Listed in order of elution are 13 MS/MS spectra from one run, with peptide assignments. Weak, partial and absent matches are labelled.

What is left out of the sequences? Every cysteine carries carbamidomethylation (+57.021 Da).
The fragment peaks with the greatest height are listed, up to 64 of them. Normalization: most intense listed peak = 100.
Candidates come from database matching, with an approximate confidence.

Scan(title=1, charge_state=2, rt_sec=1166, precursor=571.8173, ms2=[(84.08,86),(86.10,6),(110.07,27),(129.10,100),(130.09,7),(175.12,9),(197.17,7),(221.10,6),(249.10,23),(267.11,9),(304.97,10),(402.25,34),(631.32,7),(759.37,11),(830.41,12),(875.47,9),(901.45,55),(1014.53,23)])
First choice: KLAAQNN(+0.98)GIGR 95%
Chemical formula: C47H83N17O16; Mass error: -0.3 ppm
Peak assignments:
* 84.08 = Imm-K-NH3
* 86.10 = Imm-L/I
* 175.12 = y1
* 402.25 = y4
* 631.32 = y6
* 759.37 = y7
* 830.41 = y8
* 901.45 = y9
* 1014.53 = y10

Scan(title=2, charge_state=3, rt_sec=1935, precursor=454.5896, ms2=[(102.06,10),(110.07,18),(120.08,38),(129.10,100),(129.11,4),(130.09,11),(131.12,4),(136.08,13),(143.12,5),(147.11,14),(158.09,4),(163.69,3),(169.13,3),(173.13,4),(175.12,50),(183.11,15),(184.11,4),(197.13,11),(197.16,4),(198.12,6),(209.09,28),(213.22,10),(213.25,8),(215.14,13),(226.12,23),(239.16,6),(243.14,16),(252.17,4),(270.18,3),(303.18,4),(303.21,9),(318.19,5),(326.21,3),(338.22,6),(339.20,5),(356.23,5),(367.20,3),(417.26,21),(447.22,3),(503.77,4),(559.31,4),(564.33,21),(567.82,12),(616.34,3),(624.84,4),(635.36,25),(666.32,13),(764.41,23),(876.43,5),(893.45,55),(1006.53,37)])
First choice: no confident match

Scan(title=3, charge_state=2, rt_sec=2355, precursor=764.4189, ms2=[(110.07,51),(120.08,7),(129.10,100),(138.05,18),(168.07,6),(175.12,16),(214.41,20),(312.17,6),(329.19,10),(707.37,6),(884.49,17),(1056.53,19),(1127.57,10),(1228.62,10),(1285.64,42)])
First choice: LKGTAGDTGNIGLPGR picked at isotope +1 99%
Chemical formula: C64H111N21O22; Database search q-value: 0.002; From protein: PLAT domain-containing protein (DPMN_160260, A0A9D4IPY6); Protein positions: 25-40
Peak assignments:
* 175.12 = y1
* 312.17 = y3-NH3
* 329.19 = y3
* 707.37 = y15(2+)
* 884.49 = y9
* 1056.53 = y11
* 1127.57 = y12
* 1228.62 = y13
* 1285.64 = y14

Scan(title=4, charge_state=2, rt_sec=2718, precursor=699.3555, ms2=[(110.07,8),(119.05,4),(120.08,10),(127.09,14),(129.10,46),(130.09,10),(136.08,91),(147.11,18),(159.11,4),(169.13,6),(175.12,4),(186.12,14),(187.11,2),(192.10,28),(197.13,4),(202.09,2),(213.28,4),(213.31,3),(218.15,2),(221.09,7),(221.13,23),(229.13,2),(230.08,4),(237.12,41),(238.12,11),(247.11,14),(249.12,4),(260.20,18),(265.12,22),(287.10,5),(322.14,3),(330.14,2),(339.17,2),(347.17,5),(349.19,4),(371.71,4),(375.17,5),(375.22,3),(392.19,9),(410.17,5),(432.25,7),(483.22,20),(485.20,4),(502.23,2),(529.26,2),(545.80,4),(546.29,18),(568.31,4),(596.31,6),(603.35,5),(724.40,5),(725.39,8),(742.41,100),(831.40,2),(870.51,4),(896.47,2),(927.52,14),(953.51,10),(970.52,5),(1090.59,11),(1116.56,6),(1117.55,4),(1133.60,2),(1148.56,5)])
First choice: YTYGK(+43.01)PVNGDLK 90%
Chemical formula: C63H96N16O20; Mass error: -1.6 ppm; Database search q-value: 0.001; From protein: Alpha-2-macroglobulin (DPMN_107739, A0A9D4K7I7); Protein positions: 272-283
Peak assignments:
* 129.10 = y1-H2O
* 130.09 = y1-NH3
* 136.08 = Imm-Y
* 147.11 = y1
* 169.13 = internal-PV-CO
* 197.13 = internal-PV
* 221.09 = internal-YG
* 229.13 = internal-GK(+43.01)
* 237.12 = a2
* 247.11 = b2-H2O
* 260.20 = y2
* 265.12 = b2
* 287.10 = internal-NGD
* 322.14 = internal-TYG
* 371.71 = y7(2+)
* 375.22 = y3
* 392.19 = internal-YGK(+43.01)
* 410.17 = b3-H2O
* 432.25 = y4
* 483.22 = internal-PVNGD
* 485.20 = b4
* 529.26 = y5-NH3
* 546.29 = y5
* 724.40 = y7-H2O
* 742.41 = y7
* 896.47 = y8-NH3
* 953.51 = y9-NH3
* 970.52 = y9
* 1116.56 = y10-NH3
* 1133.60 = y10

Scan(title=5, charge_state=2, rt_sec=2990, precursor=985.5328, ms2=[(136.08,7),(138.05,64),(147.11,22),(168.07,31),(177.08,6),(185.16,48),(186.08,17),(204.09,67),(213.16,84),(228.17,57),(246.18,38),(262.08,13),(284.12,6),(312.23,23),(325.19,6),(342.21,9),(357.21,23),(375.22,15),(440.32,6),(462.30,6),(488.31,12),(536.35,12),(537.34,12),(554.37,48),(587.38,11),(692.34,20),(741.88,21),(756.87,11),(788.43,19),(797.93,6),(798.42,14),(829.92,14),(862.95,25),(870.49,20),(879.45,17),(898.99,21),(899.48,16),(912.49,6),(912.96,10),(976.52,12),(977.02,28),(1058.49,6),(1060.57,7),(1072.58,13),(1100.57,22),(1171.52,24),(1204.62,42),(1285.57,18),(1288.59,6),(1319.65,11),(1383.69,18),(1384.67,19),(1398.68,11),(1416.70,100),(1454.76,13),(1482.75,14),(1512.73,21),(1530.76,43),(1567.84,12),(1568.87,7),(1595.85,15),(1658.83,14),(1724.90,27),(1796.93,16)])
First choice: no peptide assigned

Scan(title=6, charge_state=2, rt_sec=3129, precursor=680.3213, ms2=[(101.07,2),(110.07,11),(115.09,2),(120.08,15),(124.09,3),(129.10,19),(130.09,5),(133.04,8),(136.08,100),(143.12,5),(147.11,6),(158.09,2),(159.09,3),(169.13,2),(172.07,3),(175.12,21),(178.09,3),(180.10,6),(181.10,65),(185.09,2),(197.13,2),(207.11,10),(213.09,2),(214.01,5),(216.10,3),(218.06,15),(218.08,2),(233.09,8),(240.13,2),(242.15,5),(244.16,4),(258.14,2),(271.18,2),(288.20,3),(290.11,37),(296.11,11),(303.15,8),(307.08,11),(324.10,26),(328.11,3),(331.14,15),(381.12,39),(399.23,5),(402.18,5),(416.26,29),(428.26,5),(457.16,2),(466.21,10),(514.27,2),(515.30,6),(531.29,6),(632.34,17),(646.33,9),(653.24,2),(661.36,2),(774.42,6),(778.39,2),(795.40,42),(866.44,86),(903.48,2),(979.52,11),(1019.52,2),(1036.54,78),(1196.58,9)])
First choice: no peptide assigned

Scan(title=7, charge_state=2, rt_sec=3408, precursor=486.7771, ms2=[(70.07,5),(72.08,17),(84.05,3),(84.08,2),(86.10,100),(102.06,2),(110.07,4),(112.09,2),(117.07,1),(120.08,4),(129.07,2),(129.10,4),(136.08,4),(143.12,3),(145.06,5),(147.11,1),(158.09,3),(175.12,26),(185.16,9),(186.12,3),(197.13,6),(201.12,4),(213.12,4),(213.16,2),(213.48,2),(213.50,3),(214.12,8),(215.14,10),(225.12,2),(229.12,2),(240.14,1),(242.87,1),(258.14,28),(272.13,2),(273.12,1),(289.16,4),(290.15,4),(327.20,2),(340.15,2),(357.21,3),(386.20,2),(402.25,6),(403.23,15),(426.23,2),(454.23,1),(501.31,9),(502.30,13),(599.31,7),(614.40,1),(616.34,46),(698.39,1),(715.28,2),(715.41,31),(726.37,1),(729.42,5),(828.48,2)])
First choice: SGLVNVLDR 99%
Chemical formula: C41H73N13O14; Mass error: -0.4 ppm; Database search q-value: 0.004; From protein: C-type lectin domain-containing protein (DPMN_100969, A0A9D4R7X0); Protein positions: 20-28; Cleavage: one end was not made by the enzyme
Peak assignments:
* 72.08 = Imm-V
* 86.10 = Imm-L/I
* 112.09 = Imm-R-NH3
* 117.07 = a2
* 145.06 = b2
* 158.09 = y1-NH3
* 175.12 = y1
* 185.16 = internal-LV-CO
* 186.12 = internal-VN-CO
* 201.12 = internal-LD-CO
* 213.16 = internal-LV
* 214.12 = internal-VN
* 229.12 = internal-LD
* 240.14 = b3-H2O
* 258.14 = b3
* 272.13 = y2-H2O
* 273.12 = y2-NH3
* 290.15 = y2
* 327.20 = internal-LVN
* 357.21 = b4
* 386.20 = y3-NH3
* 403.23 = y3
* 454.23 = b5-NH3
* 502.30 = y4
* 599.31 = y5-NH3
* 616.34 = y5
* 698.39 = y6-NH3
* 715.41 = y6

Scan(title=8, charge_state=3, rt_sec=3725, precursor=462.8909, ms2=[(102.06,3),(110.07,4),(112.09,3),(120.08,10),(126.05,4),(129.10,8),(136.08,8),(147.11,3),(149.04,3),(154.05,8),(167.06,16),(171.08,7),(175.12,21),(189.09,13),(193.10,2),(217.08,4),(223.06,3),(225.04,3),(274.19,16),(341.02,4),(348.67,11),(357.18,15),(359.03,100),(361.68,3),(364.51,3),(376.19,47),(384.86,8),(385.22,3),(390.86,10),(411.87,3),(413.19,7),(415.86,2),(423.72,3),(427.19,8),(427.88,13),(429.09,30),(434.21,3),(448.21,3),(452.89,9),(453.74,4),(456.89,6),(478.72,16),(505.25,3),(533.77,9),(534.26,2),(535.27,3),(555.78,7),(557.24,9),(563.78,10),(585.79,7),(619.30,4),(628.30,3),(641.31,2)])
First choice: SETYAIAPIEVR, carrying a calcium ion in place of two protons (+37.947 Da) at an undetermined site 50%
Peak assignments:
* 102.06 = Imm-E
* 112.09 = Imm-R-NH3
* 136.08 = Imm-Y
* 175.12 = y1
* 189.09 = a2
* 217.08 = b2
* 274.19 = y2
* 357.18 = y9(3+)
* 361.68 = y6(2+)
* 390.86 = y10(3+)
* 453.74 = y8(2+)
* 456.89 = precursor-H2O(3+)
* 535.27 = y9(2+)
* 585.79 = y10(2+)
* 641.31 = y11-H2O(2+)

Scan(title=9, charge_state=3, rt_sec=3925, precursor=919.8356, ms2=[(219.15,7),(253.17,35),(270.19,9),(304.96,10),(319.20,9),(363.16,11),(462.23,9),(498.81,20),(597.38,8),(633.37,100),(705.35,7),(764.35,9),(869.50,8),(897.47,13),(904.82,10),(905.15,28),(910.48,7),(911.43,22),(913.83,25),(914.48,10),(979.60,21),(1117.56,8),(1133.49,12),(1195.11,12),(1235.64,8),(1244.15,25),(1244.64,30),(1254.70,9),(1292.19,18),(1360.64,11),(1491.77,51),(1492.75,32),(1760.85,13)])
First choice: LRVTTAVVRPGDQFVNNAIQTATER picked at isotope +1 60%
Peak assignments:
* 253.17 = b2-NH3
* 270.19 = b2
* 498.81 = b9(2+)
* 633.37 = b12(2+)
* 705.35 = y6
* 913.83 = precursor-NH3(3+)
* 979.60 = b9-NH3
* 1117.56 = y10
* 1235.64 = y23-NH3(2+)
* 1244.15 = y23(2+)
* 1491.77 = y13
* 1760.85 = y16

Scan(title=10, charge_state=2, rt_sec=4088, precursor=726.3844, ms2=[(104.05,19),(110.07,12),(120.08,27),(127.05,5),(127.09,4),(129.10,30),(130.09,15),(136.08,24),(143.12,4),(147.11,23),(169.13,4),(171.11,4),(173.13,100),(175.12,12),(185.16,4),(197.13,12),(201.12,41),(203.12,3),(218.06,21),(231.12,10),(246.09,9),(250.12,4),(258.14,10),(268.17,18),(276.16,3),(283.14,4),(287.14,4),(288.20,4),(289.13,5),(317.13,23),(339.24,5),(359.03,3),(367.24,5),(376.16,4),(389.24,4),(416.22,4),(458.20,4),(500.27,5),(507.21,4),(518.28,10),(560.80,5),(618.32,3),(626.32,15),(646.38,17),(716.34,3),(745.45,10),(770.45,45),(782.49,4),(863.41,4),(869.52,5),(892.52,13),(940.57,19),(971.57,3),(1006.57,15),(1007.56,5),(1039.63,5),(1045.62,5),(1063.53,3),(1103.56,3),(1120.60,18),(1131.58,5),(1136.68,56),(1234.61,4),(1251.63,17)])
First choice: not identified

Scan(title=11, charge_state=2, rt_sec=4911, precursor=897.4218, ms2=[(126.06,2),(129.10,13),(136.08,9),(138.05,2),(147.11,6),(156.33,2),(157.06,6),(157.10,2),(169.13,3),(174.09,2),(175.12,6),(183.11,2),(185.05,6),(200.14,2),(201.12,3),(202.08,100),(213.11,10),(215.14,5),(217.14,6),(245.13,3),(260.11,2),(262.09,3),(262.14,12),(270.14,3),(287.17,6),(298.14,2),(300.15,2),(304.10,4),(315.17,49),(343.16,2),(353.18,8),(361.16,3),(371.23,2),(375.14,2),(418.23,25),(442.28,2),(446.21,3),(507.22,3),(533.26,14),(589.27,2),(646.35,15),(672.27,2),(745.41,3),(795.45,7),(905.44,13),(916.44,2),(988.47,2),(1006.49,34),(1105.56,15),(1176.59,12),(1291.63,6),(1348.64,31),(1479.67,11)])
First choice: SNLMGDAVTCVLDGVDK 75%
Peak assignments:
* 129.10 = y1-H2O
* 147.11 = y1
* 157.10 = internal-GV
* 174.09 = a2
* 183.11 = internal-VT-H2O
* 185.05 = b2-NH3
* 201.12 = internal-VT
* 202.08 = b2
* 217.14 = internal-LM-CO
* 245.13 = internal-LM
* 260.11 = internal-CV
* 262.09 = internal-TC
* 262.14 = y2
* 287.17 = a3
* 298.14 = b3-NH3
* 304.10 = internal-MGD
* 315.17 = b3
* 343.16 = internal-GDAV
* 361.16 = internal-VTC
* 375.14 = internal-MGDA
* 418.23 = y4
* 446.21 = b4
* 533.26 = y5
* 646.35 = y6
* 672.27 = b7-NH3
* 745.41 = y7
* 905.44 = y8
* 1006.49 = y9
* 1105.56 = y10
* 1176.59 = y11
* 1291.63 = y12
* 1348.64 = y13
* 1479.67 = y14

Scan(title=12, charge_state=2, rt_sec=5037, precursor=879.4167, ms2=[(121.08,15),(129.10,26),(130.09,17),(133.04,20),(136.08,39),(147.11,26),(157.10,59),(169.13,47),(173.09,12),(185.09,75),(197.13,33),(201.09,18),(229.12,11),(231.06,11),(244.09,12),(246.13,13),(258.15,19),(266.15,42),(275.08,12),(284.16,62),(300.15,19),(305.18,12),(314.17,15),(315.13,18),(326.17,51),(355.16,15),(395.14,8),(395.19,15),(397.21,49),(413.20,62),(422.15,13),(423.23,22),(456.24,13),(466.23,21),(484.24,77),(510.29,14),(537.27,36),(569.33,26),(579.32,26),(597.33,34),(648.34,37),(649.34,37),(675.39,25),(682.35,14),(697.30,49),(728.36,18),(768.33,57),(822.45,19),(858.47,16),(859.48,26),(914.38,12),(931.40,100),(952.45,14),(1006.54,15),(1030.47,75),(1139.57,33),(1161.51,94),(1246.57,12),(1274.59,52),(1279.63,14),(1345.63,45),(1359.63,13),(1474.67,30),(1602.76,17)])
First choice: SPVEALMVYACNFEK 75%
Peak assignments:
* 129.10 = y1-H2O
* 130.09 = y1-NH3
* 133.04 = Imm-C(cam)
* 136.08 = Imm-Y
* 147.11 = y1
* 157.10 = a2
* 169.13 = internal-PV-CO
* 173.09 = internal-EA-CO
* 185.09 = b2
* 197.13 = internal-PV
* 201.09 = internal-EA
* 229.12 = internal-VE
* 258.15 = y2-H2O
* 266.15 = b3-H2O
* 275.08 = internal-CN
* 284.16 = b3
* 300.15 = internal-VEA
* 314.17 = internal-EAL
* 326.17 = internal-PVE
* 395.19 = b4-H2O
* 397.21 = internal-PVEA
* 413.20 = b4
* 422.15 = internal-CNF
* 423.23 = y3
* 456.24 = a5
* 466.23 = b5-H2O
* 484.24 = b5
* 510.29 = internal-PVEAL
* 537.27 = y4
* 569.33 = a6
* 597.33 = b6
* 697.30 = y5
* 728.36 = b7
* 768.33 = y6
* 931.40 = y7
* 1030.47 = y8
* 1161.51 = y9
* 1274.59 = y10
* 1345.63 = y11
* 1474.67 = y12

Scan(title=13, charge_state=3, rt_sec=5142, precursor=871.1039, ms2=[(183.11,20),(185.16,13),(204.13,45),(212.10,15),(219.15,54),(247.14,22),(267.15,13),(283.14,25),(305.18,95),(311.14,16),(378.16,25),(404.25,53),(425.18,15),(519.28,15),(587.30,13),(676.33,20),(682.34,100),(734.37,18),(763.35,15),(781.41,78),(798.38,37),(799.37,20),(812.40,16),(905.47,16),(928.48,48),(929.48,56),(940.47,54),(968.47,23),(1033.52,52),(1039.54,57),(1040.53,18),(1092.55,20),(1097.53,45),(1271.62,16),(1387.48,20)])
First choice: M(+15.99)PLSKLRVEMADMYFVYDVTGK picked at isotope +2 55%; else MPLSKLRVEMADM(+15.99)YFVYDVTGK picked at isotope +2 20%; else MPLSKLRVEM(+15.99)ADMYFVYDVTGK picked at isotope +2 15%
The site of the modification is ambiguous.
From protein: Uncharacterized protein (DPMN_108189, A0A9D4QKP6); Protein positions: 1-22
Peak assignments, assuming the first:
* 204.13 = y2
* 305.18 = y3
* 404.25 = y4
* 519.28 = y5
* 682.34 = y6
* 781.41 = y7
* 928.48 = y8
* 929.48 = y8 M+1

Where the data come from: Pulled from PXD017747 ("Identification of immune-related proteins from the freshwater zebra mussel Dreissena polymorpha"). The sample was taken from Dreissena polymorpha. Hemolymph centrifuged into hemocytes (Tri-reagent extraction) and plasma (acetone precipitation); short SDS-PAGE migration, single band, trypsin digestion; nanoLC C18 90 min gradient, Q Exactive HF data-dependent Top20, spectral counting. Cleaved with trypsin. Note that the instrument was Q Exactive HF.